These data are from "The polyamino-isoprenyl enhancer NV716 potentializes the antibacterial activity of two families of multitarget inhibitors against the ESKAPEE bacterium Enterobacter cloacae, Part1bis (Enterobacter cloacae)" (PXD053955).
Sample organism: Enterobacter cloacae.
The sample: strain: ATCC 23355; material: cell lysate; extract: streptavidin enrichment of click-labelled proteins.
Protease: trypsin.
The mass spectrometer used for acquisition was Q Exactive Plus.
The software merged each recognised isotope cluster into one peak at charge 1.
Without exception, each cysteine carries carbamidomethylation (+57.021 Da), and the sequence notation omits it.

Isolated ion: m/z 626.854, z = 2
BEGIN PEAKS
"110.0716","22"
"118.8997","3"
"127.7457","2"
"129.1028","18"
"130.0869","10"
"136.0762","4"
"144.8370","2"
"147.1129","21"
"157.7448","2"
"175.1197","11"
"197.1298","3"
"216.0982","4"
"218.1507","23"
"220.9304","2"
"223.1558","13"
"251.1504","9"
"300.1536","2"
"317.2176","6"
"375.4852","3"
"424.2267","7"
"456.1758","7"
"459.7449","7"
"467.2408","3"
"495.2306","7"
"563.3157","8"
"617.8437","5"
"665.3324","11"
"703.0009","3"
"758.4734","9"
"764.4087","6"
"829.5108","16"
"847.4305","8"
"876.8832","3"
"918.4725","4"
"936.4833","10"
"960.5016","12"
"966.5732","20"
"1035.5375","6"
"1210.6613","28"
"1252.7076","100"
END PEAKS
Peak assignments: 110.0716 = immonium H; 129.1028 = y1-H2O; 130.0869 = y1-NH3; 147.1129 = y1; 216.0982 = b3; 218.1507 = y2; 317.2176 = y3; 424.2267 = b10-H2O++; 459.7449 = b11-H2O++; 495.2306 = b6; 617.8437 = parent-H2O++; 665.3324 = b8; 758.4734 = y8; 764.4087 = b9; 829.5108 = y9; 847.4305 = b10-H2O; 918.4725 = b11-H2O; 936.4833 = b11; 966.5732 = y10; 1035.5375 = b12
Best hit: TGGAHAAVVTAVAK [0.99]
PTMs: none | Molecular formula: C54H93N17O17 | Monoisotopic mass: 1251.6935 Da | Intensity explained: 50% | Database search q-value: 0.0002 | Neutral mass: 1251.693 Da | Residues whose order the peaks leave open: T1-G3, A7-V8, T10-A11